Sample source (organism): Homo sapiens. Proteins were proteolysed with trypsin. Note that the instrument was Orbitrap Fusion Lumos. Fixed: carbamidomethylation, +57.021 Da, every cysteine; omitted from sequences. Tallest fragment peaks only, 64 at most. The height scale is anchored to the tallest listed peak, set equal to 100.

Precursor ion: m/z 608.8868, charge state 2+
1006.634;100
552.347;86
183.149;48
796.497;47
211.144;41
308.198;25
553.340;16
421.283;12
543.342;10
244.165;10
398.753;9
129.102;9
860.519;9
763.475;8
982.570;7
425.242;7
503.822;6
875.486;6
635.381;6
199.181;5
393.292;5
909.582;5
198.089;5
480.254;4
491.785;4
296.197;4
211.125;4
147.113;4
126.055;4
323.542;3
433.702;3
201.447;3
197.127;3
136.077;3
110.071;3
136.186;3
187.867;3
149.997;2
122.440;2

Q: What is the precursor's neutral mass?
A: 1215.759 Da, i.e. (m/z − 1.00728) × 2.

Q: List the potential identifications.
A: LPPLPVVEKPK (99%)

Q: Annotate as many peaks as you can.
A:
y1	147.11
y2	244.17
y7	796.50
y7++	398.75
y8	909.58
y9	1006.63
y9++	503.82
y10++	552.35
b2	211.14
b3	308.20
b4	421.28
y1-H2O	129.10
y10-H2O++	543.34
a2	183.15
int. PV	197.13
int. PVV	296.20
int. PVVE	425.24
int. PVVEK	553.34
int. PLPVVE	635.38

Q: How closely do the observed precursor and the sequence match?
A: Theoretical m/z = 608.8868, thus error = 0.0 ppm.

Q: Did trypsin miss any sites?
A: It has none.

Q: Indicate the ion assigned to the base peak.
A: The m/z 1006.634 peak is y9, meaning the last 9 residues (PLPVVEKPK), charge 1+.